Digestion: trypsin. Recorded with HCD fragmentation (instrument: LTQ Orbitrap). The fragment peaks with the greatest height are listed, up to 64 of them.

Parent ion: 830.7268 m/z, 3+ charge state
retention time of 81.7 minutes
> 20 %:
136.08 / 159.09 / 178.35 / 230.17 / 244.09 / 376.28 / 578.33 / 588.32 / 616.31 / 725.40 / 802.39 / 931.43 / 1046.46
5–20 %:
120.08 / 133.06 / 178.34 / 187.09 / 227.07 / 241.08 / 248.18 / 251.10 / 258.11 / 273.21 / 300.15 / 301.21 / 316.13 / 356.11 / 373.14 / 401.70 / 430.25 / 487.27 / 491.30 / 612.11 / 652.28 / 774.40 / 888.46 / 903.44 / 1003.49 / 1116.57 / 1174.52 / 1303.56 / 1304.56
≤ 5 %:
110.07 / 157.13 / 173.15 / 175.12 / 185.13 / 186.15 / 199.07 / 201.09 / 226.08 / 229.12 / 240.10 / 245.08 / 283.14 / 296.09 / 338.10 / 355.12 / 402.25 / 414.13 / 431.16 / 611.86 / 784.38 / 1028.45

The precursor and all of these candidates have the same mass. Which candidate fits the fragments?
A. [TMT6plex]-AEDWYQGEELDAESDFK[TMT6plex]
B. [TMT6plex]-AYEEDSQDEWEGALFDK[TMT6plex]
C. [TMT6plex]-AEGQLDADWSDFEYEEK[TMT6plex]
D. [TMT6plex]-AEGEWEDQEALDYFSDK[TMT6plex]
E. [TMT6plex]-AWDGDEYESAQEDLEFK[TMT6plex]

D fits best. Number of matched b and y ions: 4 for A, 3 for B, 4 for C, 16 for D and 2 for E.

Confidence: confident
Assignments:
  120.08 immonium F
  136.08 immonium Y
  157.13 AL-CO internal
  159.09 immonium W
  185.13 AL internal
  201.09 EA internal
  227.07 ED-H2O internal
  229.12 LD internal
  230.17 tag ion
  240.10 QE-H2O internal
  244.09 DQ internal
  245.08 ED internal
  258.11 QE internal
  273.21 a1
  300.15 ALD internal
  301.21 b1
  316.13 EW internal
  355.12 EDQ-H2O internal
  373.14 EDQ internal
  376.28 y1
  402.25 a2
  430.25 b2
  431.16 WED internal
  487.27 b3
  491.30 y2
  578.33 y3
  588.32 a4
  616.31 b4
  725.40 y4
  774.40 a5
  784.38 b5-H2O
  802.39 b5
  888.46 y5
  903.44 a6
  931.43 b6
  1003.49 y6
  1028.45 b7-H2O
  1046.46 b7
  1116.57 y7
  1174.52 b8
  1303.56 b9
  1304.56 b9 13C